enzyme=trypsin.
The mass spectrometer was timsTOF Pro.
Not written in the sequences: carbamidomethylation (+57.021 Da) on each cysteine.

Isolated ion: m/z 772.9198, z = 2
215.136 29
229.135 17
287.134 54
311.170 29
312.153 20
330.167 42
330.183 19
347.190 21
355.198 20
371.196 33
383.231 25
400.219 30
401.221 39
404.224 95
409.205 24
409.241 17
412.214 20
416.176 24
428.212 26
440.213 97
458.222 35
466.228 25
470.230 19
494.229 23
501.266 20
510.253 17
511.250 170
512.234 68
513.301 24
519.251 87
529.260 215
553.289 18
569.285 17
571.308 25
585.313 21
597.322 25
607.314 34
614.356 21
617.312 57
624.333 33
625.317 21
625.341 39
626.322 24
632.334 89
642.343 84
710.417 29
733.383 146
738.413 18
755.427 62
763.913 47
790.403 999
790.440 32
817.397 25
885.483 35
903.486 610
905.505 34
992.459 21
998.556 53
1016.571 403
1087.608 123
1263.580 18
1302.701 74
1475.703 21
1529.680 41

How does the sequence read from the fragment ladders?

From precursor m/z 772.9198 and charge 2+, the neutral mass comes to 1543.825 Da.

y ions read from the C-terminal end; the starting point is water plus a proton (19.018):
y 404.224: +385.206 = an unassigned stretch
y 519.251: +115.027 = D
y 632.334: +113.083 = L/I
y 733.383: +101.049 = T
y 790.403: +57.020 = G
y 903.486: +113.083 = L/I
y 1016.571: +113.085 = L/I
y 1087.608: +71.037 = A
y 1302.701: +215.093 = a gap (could be N + T, or Q + S, in either order)
Mass difference, last y ion to MH+: 242.13 = a gap (could be E + L/I, or K + N, in either order)

b series read N-terminus first; origin at a proton (1.007):
b 330.167: +329.160 = an unassigned stretch
b 458.222: +128.055 = Q
b 529.260: +71.038 = A
b 642.343: +113.083 = L/I
b 755.427: +113.084 = L/I

Between the cleavages of b 330.167 and y 1302.701, by the precursor mass: 87.03 = S

So far the sequence reads {242.13}SQALLGTLD{385.206}, with masses in place of the unread parts. Any L could be I.

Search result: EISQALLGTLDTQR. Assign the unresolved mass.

- EI: calculated 242.127, observed 242.13
- TQR: calculated 385.207, observed 385.206
Whole peptide: calculated 1543.821 Da, measured 1543.825.

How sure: 99%
Matched peaks: y3 (404.224), y4 (519.251), y5 (632.334), y6 (733.383), y7 (790.403), y8 (903.486), y9 (1016.571), y10 (1087.608), y12 (1302.701), b3 (330.167), b4 (458.222), b5 (529.260), b6 (642.343), b7 (755.427), y8-H2O (885.483), y9-H2O (998.556), b3-H2O (312.153), b4-H2O (440.213), b5-H2O (511.250), b5-NH3 (512.234), b6-H2O (624.333), b6-NH3 (625.317), a2 (215.136), a5 (501.266), precursor-H2O^2+ (763.913), int. SQA (287.134), int. ISQA (400.219)